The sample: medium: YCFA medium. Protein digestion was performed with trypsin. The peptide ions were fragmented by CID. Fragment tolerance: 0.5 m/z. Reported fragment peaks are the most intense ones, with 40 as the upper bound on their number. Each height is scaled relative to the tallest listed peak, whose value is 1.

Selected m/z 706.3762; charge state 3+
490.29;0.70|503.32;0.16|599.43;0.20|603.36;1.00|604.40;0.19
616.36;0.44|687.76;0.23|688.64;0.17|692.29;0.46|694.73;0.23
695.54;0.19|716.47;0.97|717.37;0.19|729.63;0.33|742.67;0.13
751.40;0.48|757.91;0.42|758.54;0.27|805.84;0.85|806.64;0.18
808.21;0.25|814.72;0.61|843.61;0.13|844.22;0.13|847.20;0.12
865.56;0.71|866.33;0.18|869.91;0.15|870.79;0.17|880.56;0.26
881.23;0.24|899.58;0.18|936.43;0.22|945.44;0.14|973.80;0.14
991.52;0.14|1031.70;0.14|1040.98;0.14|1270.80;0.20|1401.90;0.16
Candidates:
1) GLNFAIIDEIDSILIDEAR | secure
Molecular formula: C94H153N23O32
Error: +0.7 ppm
Share of listed intensity explained: 65%
Bond coverage: 9 of 18
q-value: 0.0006
From protein: Protein translocase subunit SecA (secA, A0A1M5ZS08)
Protein positions: 200-218
Protein's organism: Butyrivibrio fibrisolvens
Residues whose order the peaks leave open: G1-F4, D8-I10, D11-I13, D16-E17, A18-R19
Assigned peaks:
490.29: y4
503.32: b5
599.43: b6-NH3
603.36: y5
604.40: y5 13C
616.36: b6
694.73: y12²⁺
716.47: y6
717.37: y6 13C
729.63: b7
742.67: y13-H2O²⁺
751.40: y13²⁺
757.91: b14²⁺
805.84: b15-H2O²⁺
808.21: y14²⁺
814.72: b15²⁺
843.61: y15²⁺
899.58: y8-NH3
936.43: b17²⁺
1031.70: y9
1401.90: b13